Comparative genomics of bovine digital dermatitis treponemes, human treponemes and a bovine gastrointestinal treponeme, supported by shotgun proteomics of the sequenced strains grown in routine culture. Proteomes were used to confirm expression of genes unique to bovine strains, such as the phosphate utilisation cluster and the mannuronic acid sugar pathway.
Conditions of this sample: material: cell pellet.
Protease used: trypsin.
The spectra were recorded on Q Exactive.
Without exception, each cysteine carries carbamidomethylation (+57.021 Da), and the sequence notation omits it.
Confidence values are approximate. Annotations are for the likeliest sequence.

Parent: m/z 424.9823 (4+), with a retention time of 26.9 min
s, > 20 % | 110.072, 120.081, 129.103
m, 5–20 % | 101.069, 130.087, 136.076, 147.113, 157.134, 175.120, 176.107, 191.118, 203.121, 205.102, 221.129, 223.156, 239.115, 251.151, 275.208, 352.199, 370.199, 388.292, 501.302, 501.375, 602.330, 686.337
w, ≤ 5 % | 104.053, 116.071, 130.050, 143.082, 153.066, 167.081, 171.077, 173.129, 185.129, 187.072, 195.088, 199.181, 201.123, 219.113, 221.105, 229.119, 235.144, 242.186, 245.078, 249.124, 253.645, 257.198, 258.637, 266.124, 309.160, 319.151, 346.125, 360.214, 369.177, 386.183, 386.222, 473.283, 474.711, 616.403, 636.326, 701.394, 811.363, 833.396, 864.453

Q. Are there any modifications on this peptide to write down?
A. None to report.

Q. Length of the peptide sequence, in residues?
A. 14 residues long.

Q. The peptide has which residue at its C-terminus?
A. Lysine (K).

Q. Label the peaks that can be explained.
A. 147.113 y1; 275.208 y2; 388.292 y3; 501.375 y4; 616.403 y5; 249.124 b2; 386.183 b3; 636.326 b5; 129.103 y1-H2O; 130.087 y1-NH3; 257.198 y2-H2O; 221.129 a2; 201.123 int. DL-CO; 221.105 int. TH-H2O; 223.156 int. HI-CO; 229.119 int. DL; 239.115 int. TH; 242.186 int. IK; 245.078 int. ED; 251.151 int. HI; 266.124 int. HQ; 346.125 int. TED; 352.199 int. THI; 110.072 imm(H); 120.081 imm(F)

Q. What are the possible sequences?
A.
1) FTHIHQSTEDLIKK (very strong)

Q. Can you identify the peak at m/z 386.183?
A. Identity of m/z 386.183: b3 - the first 3 residues (FTH), charge 1+.

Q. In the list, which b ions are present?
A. b2, b3 and b5.

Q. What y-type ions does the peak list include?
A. y1, y2, y3, y4 and y5.

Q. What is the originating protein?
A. 4-hydroxybutyryl-CoA dehydratase/vinylacetyl-CoA-Delta-isomerase (HMPREF9195_01869, A0AA87NQI7, Treponema medium), residues 73 to 86.